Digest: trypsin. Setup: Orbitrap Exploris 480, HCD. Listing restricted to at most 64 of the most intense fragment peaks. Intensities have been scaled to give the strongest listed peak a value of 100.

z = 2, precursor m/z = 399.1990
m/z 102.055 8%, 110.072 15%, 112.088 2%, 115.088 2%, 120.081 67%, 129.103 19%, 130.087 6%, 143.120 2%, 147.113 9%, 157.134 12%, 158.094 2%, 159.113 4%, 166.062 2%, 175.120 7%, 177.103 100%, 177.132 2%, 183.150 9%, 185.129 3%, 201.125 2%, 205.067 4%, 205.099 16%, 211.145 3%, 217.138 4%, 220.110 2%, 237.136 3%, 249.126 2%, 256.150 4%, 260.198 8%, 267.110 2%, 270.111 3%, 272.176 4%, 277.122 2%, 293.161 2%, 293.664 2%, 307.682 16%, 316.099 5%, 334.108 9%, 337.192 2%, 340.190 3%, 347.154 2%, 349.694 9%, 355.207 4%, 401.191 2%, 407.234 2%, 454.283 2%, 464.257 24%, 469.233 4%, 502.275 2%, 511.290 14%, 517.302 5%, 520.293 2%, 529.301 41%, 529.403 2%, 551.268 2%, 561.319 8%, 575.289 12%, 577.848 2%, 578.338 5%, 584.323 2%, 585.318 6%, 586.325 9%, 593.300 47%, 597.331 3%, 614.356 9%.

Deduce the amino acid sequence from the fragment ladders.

Precursor neutral mass is 796.383 Da (m/z 399.1990, charge state 2+).

y ions in order from the C-terminus, measured from water plus a proton (19.018):
y1 147.113: +128.095 = K
y2 260.198: +113.085 = L/I
y3 407.234: +147.036 = M(+15.99)
y4 464.257: +57.023 = G
y5 593.300: +129.043 = E
From the final y ion to the whole peptide (MH+): 204.09 = a gap that may be F + G (this step gives no order)

Partial sequence: [gap 204.09]EGM[Oxidation]LK. Read L as L or I.

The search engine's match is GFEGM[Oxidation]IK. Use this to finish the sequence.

GF weighs 204.090, for the gap of 204.09.
Whole peptide: calculated 796.379 Da, measured 796.383.

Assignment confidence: 0.99
Assigned peaks: 102.055 (immonium E), 120.081 (immonium F), 129.103 (y1-18), 130.087 (y1-17), 147.113 (y1), 177.103 (a2), 205.067 (GM[Oxidation] internal), 205.099 (b2), 249.126 (FE-28 internal), 260.198 (y2), 277.122 (FE internal), 316.099 (EGM[Oxidation]-18 internal), 334.108 (EGM[Oxidation] internal), 407.234 (y3), 464.257 (y4), 529.301 (y5-64), 575.289 (y5-18), 593.300 (y5)